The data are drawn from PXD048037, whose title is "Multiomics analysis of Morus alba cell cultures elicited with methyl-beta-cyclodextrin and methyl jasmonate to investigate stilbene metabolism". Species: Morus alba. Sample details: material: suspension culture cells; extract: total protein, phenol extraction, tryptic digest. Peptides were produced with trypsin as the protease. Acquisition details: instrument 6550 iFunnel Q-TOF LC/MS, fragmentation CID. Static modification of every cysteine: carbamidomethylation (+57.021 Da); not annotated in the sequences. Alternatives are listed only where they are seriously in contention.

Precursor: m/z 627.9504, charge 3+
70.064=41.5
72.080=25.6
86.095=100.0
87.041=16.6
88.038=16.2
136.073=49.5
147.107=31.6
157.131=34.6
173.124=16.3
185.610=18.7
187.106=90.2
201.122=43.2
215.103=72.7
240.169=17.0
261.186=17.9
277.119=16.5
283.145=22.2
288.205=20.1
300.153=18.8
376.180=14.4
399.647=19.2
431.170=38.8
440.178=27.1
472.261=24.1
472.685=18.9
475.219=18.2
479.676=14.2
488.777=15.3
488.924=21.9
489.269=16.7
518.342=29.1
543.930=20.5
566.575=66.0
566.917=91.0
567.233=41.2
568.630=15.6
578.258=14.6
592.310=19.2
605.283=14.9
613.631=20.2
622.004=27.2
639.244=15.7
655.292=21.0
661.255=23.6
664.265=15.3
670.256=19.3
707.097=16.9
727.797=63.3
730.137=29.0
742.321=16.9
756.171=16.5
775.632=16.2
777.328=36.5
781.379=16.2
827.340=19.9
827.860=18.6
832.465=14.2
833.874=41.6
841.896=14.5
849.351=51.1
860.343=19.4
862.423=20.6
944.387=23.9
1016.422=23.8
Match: ALPYVDYVFGNETEAR + a calcium ion in place of two protons (+37.947 Da) (site open)
Match confidence: 20%
Also possible: DVLVEFYAPWCGHCK via the M+1 peak (prob. 15%)
The evidence is split between these peptides.
Measured neutral mass: 1880.829 Da
Peak assignments, taking the likeliest candidate: 70.064 = Imm-P; 72.080 = Imm-V; 86.095 = Imm-L/I; 136.073 = Imm-Y; 157.131 = a2; 566.575 = y14+++; 605.283 = y5; 661.255 = y11-NH3++; 849.351 = y14++; 860.343 = b7